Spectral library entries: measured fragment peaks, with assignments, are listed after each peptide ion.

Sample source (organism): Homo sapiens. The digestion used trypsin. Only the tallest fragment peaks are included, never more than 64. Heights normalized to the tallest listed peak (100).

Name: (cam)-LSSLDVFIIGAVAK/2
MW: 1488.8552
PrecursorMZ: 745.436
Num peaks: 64
214.126 15
230.152 24 a2
241.115 8
258.145 32 b2
309.156 23
309.173 8
310.130 7
317.221 10 y3
318.233 8
327.167 46 b3-H2O
360.227 11 internal VFI
383.060 8
388.252 10 y4
403.169 10
403.191 8
412.252 7
415.183 13
429.232 8
431.178 8
440.249 10 b4-H2O
445.276 17 y5
446.273 7
448.255 9
466.232 13
468.232 7
475.257 12 internal LDVF
502.253 9
537.337 9
558.333 11
558.361 36 y6
560.346 8
560.374 11
573.286 100 b5
599.356 12
601.368 8
646.326 8
655.330 15
671.448 8 y7
672.173 8
672.356 20 b6
675.375 15
702.409 10
729.385 8
762.403 21
791.421 8
818.520 77 y8
819.430 9 b7
819.502 10
819.552 9
917.573 15 y9
918.588 11
1025.755 8
1032.612 49 y10
1034.636 8
1102.604 11 b10
1145.694 8 y11
1146.709 11
1232.728 44 y12
1233.715 14
1233.751 10
1235.729 10
1313.915 8
1319.763 44 y13
1322.775 8
Conf.: fairly confident